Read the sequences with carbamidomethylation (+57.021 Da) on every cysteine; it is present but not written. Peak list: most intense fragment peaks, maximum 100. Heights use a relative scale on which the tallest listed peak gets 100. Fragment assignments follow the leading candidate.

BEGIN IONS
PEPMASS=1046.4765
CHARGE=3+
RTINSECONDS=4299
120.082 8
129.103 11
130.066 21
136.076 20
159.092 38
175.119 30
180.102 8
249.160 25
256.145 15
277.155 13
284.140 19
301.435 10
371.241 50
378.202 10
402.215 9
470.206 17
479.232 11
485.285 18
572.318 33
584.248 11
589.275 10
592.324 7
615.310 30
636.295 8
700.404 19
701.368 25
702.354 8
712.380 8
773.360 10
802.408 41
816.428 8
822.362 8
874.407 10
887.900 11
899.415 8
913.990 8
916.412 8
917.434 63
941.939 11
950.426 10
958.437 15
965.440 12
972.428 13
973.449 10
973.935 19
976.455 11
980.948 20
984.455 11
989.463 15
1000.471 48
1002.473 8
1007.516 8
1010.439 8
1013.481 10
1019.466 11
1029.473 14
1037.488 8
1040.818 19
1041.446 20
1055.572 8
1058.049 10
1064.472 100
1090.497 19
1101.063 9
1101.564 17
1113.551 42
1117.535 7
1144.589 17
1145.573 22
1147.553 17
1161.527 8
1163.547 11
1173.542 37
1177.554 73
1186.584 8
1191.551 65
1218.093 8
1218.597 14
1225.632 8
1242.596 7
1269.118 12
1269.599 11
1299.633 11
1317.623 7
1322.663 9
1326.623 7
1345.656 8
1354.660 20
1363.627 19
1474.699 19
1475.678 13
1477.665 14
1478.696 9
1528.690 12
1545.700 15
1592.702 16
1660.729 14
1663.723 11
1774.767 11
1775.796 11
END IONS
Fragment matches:
immonium Y 136.076
immonium W 159.092
y1 175.119
a2 249.160
internal PW-CO 256.145
b2 277.155
internal PW 284.140
y3 371.241
b3 378.202
internal PWAD 470.206
y4 485.285
y5 572.318
internal PWADN 584.248
y10 2+ 589.275
b5 592.324
b11-NH3 2+ 636.295
y6 701.368
b13 2+ 773.360
y7 802.408
b7 816.428
b14-NH3 2+ 822.362
b15 2+ 887.900
y8-H2O 899.415
y15-H2O 2+ 916.412
y8 917.434
y16-CH4SO 2+ 941.939
b8-H2O 958.437
y16-NH3 2+ 965.440
b16-NH3 2+ 972.428
y16 2+ 973.935
b8 976.455
b16 2+ 980.948
y9-CH4SO 1000.471
b17 2+ 1037.488
parent-NH3 3+ 1040.818
y9 1064.472
b9 1090.497
y10-CH4SO 1113.551
a10 1163.547
b10-H2O 1173.542
y10 1177.554
b10 1191.551
y11-CH4SO 1299.633
y11 1363.627
b12 1474.699
y12 1477.665
y25-H2O 2+ 1478.696
b13-NH3 1528.690
b13 1545.700
y13 1592.702
b14 1660.729
y14 1663.723
b15 1774.767
What it could be:
1. YLTLTHSCNTPWADNWLM(+15.99)DTESNPVR, probability 99%
Modified residues: oxidation on M18 | Calculated monoisotopic mass: 3136.4019 Da | Precursor mass error: +1.8 ppm | Matched intensity: 68% | Cleavages seen: 20 of 25 | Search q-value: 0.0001 | Protein: Dipeptidase (dpep1, F1QFU9) | Organism: Danio rerio

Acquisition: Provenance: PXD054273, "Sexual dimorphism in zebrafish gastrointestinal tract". Origin (species): Danio rerio. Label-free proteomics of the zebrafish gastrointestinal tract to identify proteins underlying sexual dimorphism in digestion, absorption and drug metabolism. GI tract homogenized in 1% SDS with sonication; proteins run ~2 cm into 12% SDS-PAGE, in-gel reduction, alkylation and trypsin digestion; peptides extracted with formic acid/acetonitrile; label-free LC-MS/MS on Q Exactive HF. Sample conditions: material: gastrointestinal tract. The enzyme used for digestion was trypsin. Fragmentation was carried out by HCD, with Q Exactive HF as the instrument.